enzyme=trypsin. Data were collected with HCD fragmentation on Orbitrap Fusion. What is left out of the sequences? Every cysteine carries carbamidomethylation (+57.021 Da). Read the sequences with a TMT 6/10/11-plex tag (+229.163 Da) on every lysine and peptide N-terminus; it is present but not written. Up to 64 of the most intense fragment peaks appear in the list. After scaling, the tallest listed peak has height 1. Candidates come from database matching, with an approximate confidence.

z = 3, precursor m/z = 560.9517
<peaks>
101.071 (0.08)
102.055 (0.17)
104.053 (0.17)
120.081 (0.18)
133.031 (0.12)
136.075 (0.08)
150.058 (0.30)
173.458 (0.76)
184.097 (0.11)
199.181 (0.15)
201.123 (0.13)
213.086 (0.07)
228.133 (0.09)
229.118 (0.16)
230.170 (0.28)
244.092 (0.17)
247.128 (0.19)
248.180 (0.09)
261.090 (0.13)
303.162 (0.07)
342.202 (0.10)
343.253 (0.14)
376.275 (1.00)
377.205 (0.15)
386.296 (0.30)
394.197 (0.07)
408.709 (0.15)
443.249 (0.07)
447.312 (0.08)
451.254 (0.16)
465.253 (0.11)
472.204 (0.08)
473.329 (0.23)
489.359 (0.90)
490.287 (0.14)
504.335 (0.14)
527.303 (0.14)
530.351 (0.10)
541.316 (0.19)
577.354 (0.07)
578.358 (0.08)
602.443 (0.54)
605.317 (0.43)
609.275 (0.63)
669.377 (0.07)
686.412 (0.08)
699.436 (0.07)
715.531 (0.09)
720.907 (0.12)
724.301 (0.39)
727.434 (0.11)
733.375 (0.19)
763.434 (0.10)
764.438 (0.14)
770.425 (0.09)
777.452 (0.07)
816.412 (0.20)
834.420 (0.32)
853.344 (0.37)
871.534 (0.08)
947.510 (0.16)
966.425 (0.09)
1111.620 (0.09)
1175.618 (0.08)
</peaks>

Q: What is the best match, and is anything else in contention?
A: M[Oxidation]LDQTLLDLNEM (0.99)

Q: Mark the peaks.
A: immonium Q at 101.071, immonium E at 102.055, immonium M at 104.053, y1 at 150.058, whole tag at 230.170, y2-H2O at 261.090, b1 at 377.205, b2 at 490.287, b3-CH4SO at 541.316, b3 at 605.317, b4-CH4SO at 669.377, b4 at 733.375, b5-CH4SO at 770.425, b5-H2O at 816.412, b5 at 834.420, b6 at 947.510, b8-CH4SO at 1111.620, b8 at 1175.618